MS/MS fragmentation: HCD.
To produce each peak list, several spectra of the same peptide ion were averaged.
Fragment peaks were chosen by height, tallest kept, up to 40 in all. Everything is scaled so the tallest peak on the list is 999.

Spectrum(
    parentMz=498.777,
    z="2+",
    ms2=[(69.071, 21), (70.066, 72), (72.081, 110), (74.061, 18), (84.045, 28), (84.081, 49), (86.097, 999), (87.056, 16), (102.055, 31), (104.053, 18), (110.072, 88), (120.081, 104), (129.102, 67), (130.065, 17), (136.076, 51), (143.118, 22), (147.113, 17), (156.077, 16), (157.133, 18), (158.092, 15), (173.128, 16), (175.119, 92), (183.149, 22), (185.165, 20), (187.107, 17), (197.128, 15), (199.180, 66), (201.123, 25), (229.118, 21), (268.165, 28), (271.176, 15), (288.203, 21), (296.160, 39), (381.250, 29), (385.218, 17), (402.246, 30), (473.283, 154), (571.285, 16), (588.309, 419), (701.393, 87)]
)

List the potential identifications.
Q(-17.03)ALIDANLR
ID confidence: firm

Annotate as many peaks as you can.
84.045 is a1 | 86.097 is Imm-L/I | 87.056 is Imm-N | 158.092 is y1-NH3 | 175.119 is y1 | 201.123 is internal ID-CO | 229.118 is internal ID | 268.165 is a3 | 271.176 is y2-NH3 | 288.203 is y2 | 296.160 is b3 | 385.218 is y3-NH3 | 402.246 is y3 | 473.283 is y4 | 571.285 is y5-NH3 | 588.309 is y5 | 701.393 is y6

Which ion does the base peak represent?
The signal at m/z 86.097 is annotated Imm-L/I: the immonium ion of leucine or isoleucine.